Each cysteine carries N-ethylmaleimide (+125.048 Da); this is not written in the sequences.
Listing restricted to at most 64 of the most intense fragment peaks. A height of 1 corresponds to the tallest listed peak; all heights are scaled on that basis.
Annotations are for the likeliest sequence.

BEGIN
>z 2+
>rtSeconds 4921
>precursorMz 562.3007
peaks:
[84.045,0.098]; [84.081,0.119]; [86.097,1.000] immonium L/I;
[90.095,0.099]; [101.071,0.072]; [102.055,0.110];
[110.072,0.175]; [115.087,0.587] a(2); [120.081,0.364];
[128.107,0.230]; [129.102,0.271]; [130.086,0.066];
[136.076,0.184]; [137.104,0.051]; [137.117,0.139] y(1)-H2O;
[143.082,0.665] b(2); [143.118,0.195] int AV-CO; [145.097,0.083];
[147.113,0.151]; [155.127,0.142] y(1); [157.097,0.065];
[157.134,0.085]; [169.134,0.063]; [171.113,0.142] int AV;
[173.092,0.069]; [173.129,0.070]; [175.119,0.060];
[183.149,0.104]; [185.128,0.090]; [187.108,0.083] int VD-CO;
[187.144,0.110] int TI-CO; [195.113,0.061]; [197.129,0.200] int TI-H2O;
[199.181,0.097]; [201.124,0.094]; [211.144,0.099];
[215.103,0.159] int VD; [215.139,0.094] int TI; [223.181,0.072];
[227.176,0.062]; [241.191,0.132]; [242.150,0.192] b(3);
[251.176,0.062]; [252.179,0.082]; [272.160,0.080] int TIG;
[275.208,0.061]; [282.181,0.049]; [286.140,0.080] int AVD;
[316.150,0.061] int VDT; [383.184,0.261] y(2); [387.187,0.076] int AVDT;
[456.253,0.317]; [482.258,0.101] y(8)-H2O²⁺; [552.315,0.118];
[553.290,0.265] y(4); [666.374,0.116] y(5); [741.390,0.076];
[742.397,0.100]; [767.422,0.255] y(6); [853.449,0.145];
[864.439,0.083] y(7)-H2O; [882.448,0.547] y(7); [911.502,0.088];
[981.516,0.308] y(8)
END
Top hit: AAVDTIGICK(+8), confident, 99%
Modifications: a heavy SILAC label on K10
Error: +3.0 ppm
Cleavages seen: 7 of 9
From protein: Replication protein A 70 kDa DNA-binding subunit (RPA1, Q24492)
Location: 299-308
Protein's organism: Drosophila melanogaster
Order taken from the database: G7-I8

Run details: The sample was prepared from Drosophila melanogaster. Sample conditions: strain: S2R+; material: cells; silac mix: Hakai knockdown (heavy) vs lacZ control knockdown (light), forward. Digestion: trypsin. Setup: Q Exactive Plus, HCD.